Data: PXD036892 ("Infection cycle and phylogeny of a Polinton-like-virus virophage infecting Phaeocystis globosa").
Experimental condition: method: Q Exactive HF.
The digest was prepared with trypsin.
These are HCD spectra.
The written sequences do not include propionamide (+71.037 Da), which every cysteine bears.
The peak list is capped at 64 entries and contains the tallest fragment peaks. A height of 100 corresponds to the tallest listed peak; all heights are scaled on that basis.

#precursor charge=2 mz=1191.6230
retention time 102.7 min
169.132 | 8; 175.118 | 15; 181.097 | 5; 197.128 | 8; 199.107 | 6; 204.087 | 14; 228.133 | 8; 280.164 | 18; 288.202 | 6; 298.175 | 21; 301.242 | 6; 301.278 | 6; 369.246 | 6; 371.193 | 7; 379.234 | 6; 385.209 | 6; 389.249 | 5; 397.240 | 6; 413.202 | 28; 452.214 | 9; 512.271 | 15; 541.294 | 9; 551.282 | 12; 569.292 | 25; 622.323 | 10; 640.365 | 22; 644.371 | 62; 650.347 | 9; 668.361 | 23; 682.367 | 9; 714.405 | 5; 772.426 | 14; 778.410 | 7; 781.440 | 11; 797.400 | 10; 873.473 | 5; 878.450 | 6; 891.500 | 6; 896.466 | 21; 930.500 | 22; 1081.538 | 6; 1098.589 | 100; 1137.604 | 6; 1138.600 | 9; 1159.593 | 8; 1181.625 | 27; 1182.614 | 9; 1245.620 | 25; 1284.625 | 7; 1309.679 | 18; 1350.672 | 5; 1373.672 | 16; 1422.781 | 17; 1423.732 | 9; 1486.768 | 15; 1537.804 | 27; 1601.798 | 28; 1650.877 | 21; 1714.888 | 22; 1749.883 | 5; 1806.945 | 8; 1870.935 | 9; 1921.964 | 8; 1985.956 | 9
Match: VPTVDGVIDLQM[+15.9949]PAGTQPGTTLR
Assignment confidence: 99%
Modifications: oxidation on M12
Molecular formula: C102H172N28O35S
Theoretical neutral mass: 2381.2261 Da
Precursor mass error: +2.3 ppm
Matched intensity: 79%
Protein match: Uncharacterized protein (PANT1444_LOCUS21585, A0A7S0NGF3)
Interpreted peaks: a2 at 169.13; y1 at 175.12; PT-H2O internal at 181.10; b2 at 197.13; PT internal at 199.11; b3-H2O at 280.16; y2 at 288.20; b3 at 298.18; a4 at 369.25; VDGV internal at 371.19; b4-H2O at 379.23; DGVI internal at 385.21; y3 at 389.25; b4 at 397.24; PTVD internal at 413.20; b5 at 512.27; y11-NH3(2+) at 541.29; b6-H2O at 551.28; b6 at 569.29; a7 at 640.37; y6 at 644.37; b7-H2O at 650.35; b7 at 668.36; y7 at 772.43; b8 at 781.44; y8 at 873.47; b9-H2O at 878.45; b9 at 896.47; y9 at 930.50; y11 at 1098.59; b11 at 1137.60; b11 isotope at 1138.60; y12-CH4SO at 1181.63; parent-H2O(2+) at 1182.61; y12 at 1245.62; y13-CH4SO at 1309.68; y13 at 1373.67; y14 at 1486.77; y15 at 1601.80; y16-CH4SO at 1650.88; y16 at 1714.89; y18 at 1870.94; y19 at 1985.96